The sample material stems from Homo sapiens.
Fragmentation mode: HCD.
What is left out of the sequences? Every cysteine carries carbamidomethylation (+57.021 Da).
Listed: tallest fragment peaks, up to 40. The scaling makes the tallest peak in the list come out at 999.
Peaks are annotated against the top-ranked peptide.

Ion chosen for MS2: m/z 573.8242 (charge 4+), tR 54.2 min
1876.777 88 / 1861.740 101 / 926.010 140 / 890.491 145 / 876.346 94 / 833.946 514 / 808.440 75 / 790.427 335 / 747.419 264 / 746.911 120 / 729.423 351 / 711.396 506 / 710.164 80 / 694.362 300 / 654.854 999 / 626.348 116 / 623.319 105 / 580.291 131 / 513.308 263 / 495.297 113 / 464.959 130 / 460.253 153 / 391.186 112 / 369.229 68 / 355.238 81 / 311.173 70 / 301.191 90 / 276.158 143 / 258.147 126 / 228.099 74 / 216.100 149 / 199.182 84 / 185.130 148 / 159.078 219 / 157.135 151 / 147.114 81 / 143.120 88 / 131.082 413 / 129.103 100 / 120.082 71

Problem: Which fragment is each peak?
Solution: [(147.114, "y1 +K"), (276.158, "y2 +E"), (391.186, "y3 +D"), (729.423, "y6 +PIK"), (626.348, "y11++"), (654.854, "y12++ +G"), (711.396, "y13++ +L"), (746.911, "y14++ +A"), (790.427, "y15++ +S"), (833.946, "y16++ +S"), (890.491, "y17++ +L"), (926.010, "y18++ +A"), (159.078, "b2 +SA"), (216.100, "b3 +G"), (513.308, "b6 +LLA"), (129.103, "y1-H2O"), (258.147, "y2-H2O"), (311.173, "b4-H2O"), (495.297, "b6-H2O"), (131.082, "a2"), (157.135, "internal LA-CO"), (185.130, "internal LA"), (355.238, "internal AGLL")]

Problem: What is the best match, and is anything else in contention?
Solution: SAGLLALSSALGGQSHLPIKDEK (very high)

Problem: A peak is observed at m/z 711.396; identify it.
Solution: m/z 711.396 corresponds to y13++, i.e. the last 13 residues (LGGQSHLPIKDEK), charge 2+.

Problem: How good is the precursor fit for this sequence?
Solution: Calc. m/z 573.8194, error +8.4 ppm.

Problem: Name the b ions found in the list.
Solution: b2, b3 and b6.

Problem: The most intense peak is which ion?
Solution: mz=654.854; ion=y12++; description=the last 12 residues (GGQSHLPIKDEK), charge 2+